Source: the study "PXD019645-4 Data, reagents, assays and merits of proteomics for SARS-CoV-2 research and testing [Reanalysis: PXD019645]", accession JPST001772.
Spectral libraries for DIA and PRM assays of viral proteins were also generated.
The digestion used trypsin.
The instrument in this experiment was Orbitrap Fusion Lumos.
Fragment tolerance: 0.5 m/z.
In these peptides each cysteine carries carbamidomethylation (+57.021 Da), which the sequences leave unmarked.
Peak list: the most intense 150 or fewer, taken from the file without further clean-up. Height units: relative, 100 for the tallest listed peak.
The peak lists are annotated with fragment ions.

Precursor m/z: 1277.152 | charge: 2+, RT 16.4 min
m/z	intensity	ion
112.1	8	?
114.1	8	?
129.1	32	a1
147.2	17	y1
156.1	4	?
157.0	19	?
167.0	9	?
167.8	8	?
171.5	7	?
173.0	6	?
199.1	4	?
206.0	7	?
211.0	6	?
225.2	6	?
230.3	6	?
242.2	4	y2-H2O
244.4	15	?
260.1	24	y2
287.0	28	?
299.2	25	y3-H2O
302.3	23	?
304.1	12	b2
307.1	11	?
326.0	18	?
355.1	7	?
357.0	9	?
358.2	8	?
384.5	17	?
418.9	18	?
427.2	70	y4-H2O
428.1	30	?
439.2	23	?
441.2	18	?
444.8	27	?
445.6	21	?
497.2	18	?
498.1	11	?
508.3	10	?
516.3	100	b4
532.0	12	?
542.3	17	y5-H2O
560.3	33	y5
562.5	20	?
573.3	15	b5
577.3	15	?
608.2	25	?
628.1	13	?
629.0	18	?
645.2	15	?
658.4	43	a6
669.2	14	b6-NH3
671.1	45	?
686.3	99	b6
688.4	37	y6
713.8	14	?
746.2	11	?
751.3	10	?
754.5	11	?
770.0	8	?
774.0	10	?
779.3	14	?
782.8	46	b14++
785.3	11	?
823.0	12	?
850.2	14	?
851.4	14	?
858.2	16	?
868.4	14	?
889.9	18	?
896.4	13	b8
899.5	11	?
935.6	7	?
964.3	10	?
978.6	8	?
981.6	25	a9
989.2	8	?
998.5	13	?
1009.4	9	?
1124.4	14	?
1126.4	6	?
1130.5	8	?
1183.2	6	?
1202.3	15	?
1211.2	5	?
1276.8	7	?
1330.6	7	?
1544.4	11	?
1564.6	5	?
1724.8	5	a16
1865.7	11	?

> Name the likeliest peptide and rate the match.
- RFPDGIPLLDPIDDMGIQDQGLK - 0.99

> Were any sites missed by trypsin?
Cleavage did not occur after R1; the total is 1.

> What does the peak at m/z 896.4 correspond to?
The ion observed at m/z 896.4 is b8. It represents the first 8 residues (RFPDGIPL), charge 1+.

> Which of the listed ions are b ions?
b2, b4, b5, b6, b8 and b14.